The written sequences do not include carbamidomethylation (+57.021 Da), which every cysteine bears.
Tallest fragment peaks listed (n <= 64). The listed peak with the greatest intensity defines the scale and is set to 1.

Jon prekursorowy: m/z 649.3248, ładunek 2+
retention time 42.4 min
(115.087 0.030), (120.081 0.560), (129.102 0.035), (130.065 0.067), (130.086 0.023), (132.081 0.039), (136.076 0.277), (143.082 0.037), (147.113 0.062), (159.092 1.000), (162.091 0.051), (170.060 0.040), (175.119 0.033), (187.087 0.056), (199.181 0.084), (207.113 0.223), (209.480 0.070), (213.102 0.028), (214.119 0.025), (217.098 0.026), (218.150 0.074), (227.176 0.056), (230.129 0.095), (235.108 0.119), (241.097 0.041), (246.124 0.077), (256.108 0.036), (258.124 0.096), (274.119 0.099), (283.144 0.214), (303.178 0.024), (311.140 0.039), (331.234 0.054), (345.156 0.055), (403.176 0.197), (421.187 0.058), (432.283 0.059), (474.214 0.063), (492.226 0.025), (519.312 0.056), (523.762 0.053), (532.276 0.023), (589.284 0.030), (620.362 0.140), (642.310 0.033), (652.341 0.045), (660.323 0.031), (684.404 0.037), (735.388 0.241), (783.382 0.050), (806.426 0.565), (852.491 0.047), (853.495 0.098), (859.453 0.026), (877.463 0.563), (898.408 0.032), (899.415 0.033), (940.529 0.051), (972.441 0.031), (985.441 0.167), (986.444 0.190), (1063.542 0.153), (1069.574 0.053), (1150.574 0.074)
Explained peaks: 147.11 = y1, 218.15 = y2, 331.23 = y3, 432.28 = y4, 519.31 = y5, 620.36 = y6, 735.39 = y7, 806.43 = y8, 877.46 = y9, 1063.54 = y10, 532.28 = y10++, 1150.57 = y11, 235.11 = b2, 421.19 = b3, 492.23 = b4, 129.10 = y1-H2O, 130.09 = y1-NH3, 859.45 = y9-H2O, 523.76 = y10-NH3++, 217.10 = b2-H2O, 403.18 = b3-H2O, 474.21 = b4-H2O, 207.11 = a2, 115.09 = internal AA-CO, 143.08 = internal AA, 230.13 = internal WA-CO, 246.12 = internal SW-CO, 256.11 = internal SW-H2O, 258.12 = internal WA, 274.12 = internal SW, 345.16 = internal SWA, 120.08 = imm(F), 159.09 = imm(W)
Best candidate: FSWAADTSTLAK 0.99
Share of listed intensity explained: 71%
Cleavages seen: 11 of 11
Protein: Sll1456 protein (sll1456, P73445)
Neutral mass: 1296.635 Da

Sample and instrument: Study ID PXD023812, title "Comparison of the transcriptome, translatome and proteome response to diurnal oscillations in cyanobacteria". Species: Synechocystis sp. PCC 6803 substr. GT-I. Conditions of this sample: strain: PCC 6803 substrain GT-I; material: cells; medium: BG-11; setting: turbidostat photobioreactor, artificial day-night light regime, 7% CO2. Digestion of the proteins employed trypsin. Recorded with HCD fragmentation (instrument: Q Exactive HF).